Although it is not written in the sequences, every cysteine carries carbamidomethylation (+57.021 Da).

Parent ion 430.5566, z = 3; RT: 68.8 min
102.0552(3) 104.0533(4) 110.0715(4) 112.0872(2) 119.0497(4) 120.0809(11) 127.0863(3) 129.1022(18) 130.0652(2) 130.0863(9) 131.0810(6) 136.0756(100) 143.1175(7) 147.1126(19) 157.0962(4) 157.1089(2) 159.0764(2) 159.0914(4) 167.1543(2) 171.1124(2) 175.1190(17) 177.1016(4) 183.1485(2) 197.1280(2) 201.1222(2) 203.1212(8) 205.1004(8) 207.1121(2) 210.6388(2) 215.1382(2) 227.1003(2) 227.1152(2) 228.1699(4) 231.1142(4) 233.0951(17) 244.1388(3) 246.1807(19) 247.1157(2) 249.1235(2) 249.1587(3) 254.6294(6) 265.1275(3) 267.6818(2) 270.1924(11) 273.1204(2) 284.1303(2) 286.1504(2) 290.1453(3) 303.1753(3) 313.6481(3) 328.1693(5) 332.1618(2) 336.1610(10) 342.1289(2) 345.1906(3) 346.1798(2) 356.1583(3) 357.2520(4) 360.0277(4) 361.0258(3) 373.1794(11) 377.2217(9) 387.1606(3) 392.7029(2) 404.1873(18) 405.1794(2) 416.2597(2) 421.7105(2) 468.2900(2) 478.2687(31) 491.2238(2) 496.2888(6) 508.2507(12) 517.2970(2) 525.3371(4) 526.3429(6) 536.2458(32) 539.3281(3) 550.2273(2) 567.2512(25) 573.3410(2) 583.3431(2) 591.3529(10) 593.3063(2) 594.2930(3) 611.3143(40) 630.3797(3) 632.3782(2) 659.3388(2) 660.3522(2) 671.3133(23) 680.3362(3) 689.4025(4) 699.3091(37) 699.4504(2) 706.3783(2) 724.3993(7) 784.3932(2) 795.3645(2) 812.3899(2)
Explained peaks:
147.11 → y1
246.18 → y2
377.22 → y3
478.27 → y4
591.35 → y5
244.14 → b2
373.18 → b3
536.25 → b4
699.31 → b5
812.39 → b6
129.10 → y1-18
130.09 → y1-17
228.17 → y2-18
573.34 → y5-18
593.31 → y9-17^2
227.12 → b2-17
356.16 → b3-17
795.36 → b6-17
345.19 → a3
508.25 → a4
671.31 → a5
784.39 → a6
197.13 → internal IT-18
203.12 → internal MV-28
205.10 → internal TM-28
215.14 → internal IT
231.11 → internal MV
233.10 → internal TM
286.15 → internal RE
328.17 → internal ITM-18
332.16 → internal TMV
346.18 → internal ITM
102.06 → E immonium
104.05 → M immonium
112.09 → R-17 immonium
136.08 → Y immonium
Interpretation: SREYYITMVK - 0.99
Modifications: none; Molecular formula: C58H92N14O17S; Calculated monoisotopic mass: 1288.6486 Da; Bonds covered: 8 of 9; Protein: Inactive dipeptidyl peptidase 10 (Dpp10, Q6NXK7); Taxon: Mus musculus; Neutral mass: 1288.648 Da; Residues whose order the peaks leave open: S1-R2

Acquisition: The sample was sourced from Mus musculus. Sample conditions: genotype: wild type; material: forebrain; extract: integral membrane fraction (carbonate-extracted); time: adult. The digestion used trypsin.